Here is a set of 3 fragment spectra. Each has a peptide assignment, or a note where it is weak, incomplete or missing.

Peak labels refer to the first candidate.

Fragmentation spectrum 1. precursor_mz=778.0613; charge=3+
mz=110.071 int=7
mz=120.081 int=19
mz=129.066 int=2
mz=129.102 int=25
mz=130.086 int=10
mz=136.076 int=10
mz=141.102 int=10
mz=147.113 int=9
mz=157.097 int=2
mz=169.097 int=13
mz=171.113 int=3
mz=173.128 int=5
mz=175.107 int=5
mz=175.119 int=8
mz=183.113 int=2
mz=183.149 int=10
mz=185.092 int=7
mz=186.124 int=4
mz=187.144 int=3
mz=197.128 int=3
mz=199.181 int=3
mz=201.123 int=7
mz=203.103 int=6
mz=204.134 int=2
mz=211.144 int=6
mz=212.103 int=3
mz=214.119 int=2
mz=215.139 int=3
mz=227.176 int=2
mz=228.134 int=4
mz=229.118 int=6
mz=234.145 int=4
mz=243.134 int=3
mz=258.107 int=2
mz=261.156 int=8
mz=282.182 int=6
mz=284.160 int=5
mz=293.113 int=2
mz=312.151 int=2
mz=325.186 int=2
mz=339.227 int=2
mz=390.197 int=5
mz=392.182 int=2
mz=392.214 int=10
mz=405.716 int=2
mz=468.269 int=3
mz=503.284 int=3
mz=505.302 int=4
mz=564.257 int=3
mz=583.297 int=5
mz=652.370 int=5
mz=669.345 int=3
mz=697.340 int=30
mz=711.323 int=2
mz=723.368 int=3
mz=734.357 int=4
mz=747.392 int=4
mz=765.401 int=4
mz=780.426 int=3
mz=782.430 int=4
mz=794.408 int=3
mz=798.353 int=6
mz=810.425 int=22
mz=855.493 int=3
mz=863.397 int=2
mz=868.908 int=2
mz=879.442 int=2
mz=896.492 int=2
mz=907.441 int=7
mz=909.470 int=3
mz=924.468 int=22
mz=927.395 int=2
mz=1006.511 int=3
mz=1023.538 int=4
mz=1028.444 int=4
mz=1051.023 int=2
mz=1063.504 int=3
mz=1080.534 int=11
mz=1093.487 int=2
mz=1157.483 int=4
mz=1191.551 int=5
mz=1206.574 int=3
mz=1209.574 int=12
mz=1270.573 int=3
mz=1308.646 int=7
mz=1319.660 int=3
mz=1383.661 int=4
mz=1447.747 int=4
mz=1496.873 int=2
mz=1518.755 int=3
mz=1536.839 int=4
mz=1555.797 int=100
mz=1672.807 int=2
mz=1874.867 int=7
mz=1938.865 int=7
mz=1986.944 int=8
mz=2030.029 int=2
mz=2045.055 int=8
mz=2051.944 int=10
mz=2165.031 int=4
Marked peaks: 175.119 y1, 564.257 y4, 711.323 y5, 798.353 y6, 927.395 y7, 1028.444 y8, 1157.483 y9, 1270.573 y10, 1383.661 y11, 2030.029 y16, 203.103 b2, 652.370 b11++, 734.357 y6-CH4SO, 863.397 y7-CH4SO, 1093.487 y9-CH4SO, 1206.574 y10-CH4SO, 1319.660 y11-CH4SO, 1447.747 y12-CH4SO, 1006.511 y16-H2O++, 185.092 b2-H2O, 284.160 b3-H2O, 175.107 a2, 120.081 Imm-F, 136.076 Imm-Y
Candidates, best first:
  TTVEYLIKLLETESFQM(ox)NR picked at isotope +1 [90%]
Protein match: Acetyl-CoA carboxylase 1 (ACACA, Q13085)

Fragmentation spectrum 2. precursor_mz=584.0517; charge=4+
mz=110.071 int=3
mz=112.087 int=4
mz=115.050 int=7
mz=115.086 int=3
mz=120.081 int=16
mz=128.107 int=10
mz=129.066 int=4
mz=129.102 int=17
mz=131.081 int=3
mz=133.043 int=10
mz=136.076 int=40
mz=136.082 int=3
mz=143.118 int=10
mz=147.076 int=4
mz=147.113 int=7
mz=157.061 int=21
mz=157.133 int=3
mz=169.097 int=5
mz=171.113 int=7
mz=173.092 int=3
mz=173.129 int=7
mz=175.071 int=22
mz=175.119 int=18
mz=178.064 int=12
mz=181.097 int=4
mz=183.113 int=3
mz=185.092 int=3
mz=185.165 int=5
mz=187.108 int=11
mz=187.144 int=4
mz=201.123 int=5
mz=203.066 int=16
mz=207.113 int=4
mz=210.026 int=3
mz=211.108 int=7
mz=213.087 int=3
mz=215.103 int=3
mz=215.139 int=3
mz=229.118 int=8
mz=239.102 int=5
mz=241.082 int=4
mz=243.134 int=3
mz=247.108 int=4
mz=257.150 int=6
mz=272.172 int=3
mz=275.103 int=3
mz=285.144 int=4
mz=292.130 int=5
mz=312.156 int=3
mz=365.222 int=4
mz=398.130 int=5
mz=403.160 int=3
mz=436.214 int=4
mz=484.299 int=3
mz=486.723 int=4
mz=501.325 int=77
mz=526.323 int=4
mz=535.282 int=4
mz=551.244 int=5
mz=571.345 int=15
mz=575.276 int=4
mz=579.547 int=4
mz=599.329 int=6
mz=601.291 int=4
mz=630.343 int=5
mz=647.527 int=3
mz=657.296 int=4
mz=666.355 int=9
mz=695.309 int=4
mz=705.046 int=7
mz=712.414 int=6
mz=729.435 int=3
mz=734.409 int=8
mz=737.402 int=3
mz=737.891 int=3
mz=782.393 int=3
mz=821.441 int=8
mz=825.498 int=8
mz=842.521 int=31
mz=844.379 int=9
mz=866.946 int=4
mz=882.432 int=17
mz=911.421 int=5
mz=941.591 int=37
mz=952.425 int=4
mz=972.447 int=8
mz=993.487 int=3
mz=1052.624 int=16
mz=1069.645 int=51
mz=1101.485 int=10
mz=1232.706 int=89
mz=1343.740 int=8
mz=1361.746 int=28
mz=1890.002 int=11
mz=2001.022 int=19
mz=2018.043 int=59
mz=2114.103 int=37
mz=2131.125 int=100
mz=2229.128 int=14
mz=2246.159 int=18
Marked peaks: 175.119 y1, 501.325 y4, 729.435 y6, 365.222 y6++, 842.521 y7, 941.591 y8, 1069.645 y9, 1232.706 y10, 1361.746 y11, 866.946 y14++, 630.343 y15+++, 2018.043 y16, 2131.125 y17, 2246.159 y18, 203.066 b2, 601.291 b5, 844.379 b7, 972.447 b8, 486.723 b8++, 1101.485 b9, 551.244 b9++, 484.299 y4-NH3, 599.329 y5-NH3, 712.414 y6-NH3, 825.498 y7-NH3, 1052.624 y9-NH3, 526.323 y9-H2O++, 1343.740 y11-H2O, 2001.022 y16-NH3, 2114.103 y17-NH3, 2229.128 y18-NH3, 175.071 a2, 579.547 precursor-H2O++++, 187.108 int(DV-CO), 201.123 int(DL-CO), 215.103 int(DV), 215.139 int(LE-CO), 229.118 int(DL), 243.134 int(LE), 292.130 int(YQ), 112.087 Imm-R-NH3, 136.076 Imm-Y
Candidates, best first:
  SDLERQN(deam)QEYQVLLDVRAR [50%]
  SDLERQ(deam)NQEYQVLLDVRAR [45%]

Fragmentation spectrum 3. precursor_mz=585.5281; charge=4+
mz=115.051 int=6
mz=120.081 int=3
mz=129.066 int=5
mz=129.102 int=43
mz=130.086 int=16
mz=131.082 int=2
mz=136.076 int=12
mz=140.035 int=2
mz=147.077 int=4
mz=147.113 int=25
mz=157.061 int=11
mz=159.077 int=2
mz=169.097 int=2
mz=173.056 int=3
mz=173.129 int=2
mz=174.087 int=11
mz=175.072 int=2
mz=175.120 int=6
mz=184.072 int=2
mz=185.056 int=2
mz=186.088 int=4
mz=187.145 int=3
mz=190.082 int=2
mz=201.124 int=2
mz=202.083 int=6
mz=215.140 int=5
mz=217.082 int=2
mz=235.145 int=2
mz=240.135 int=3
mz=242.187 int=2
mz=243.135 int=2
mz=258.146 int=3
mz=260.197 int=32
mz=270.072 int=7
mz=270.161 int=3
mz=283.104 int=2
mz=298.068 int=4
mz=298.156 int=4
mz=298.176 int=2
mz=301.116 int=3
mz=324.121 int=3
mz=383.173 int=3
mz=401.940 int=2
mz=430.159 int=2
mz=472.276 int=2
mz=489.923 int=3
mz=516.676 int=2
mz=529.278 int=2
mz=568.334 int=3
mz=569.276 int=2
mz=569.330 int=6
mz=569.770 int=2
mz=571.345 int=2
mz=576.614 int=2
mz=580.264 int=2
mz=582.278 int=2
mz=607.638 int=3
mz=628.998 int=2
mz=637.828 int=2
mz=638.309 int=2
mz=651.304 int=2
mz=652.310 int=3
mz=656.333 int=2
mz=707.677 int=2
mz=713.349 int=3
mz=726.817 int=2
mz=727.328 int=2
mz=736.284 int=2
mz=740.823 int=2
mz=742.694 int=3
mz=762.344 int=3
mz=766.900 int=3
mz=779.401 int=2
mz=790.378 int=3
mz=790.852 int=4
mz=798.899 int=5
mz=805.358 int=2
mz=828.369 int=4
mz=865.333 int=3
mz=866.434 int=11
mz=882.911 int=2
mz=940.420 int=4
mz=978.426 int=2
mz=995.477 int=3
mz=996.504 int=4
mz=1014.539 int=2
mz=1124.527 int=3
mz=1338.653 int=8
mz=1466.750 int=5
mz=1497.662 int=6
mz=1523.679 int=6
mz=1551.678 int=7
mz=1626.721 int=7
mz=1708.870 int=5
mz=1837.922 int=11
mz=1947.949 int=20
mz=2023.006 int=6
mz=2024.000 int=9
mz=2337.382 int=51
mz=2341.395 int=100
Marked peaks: 147.113 y1, 260.197 y2, 651.304 y5, 779.401 y6, 866.434 y7, 995.477 y8, 1124.527 y9, 1338.653 y11, 1466.750 y12, 1708.870 y14, 1837.922 y15, 2023.006 y17, 713.349 y18+++, 202.083 b2, 129.102 y1-H2O, 130.086 y1-NH3, 242.187 y2-H2O, 1947.949 y16-H2O, 184.072 b2-H2O, 185.056 b2-NH3, 174.087 a2, 301.116 int(N(deam)GQ), 430.159 int(N(deam)GQE), 472.276 int(LEKT), 2024.000 y17 iso1
Candidates, best first:
  NSN(deam)GQELEKTLEESKEM(ox)DIK [85%]
  NSNGQ(deam)ELEKTLEESKEM(ox)DIK [10%]
Protein match: E3 ubiquitin-protein ligase HUWE1 (HUWE1, Q7Z6Z7)

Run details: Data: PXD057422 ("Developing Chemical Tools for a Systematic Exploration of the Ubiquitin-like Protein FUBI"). Biological source: Homo sapiens. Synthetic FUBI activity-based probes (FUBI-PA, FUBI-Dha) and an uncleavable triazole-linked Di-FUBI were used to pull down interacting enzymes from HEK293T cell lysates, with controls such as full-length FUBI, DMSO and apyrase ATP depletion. Enzyme used for proteolysis: trypsin. Instrument | Orbitrap Exploris 480. Multiply charged fragments may be listed at their singly charged m/z, since the data were charge-deconvoluted.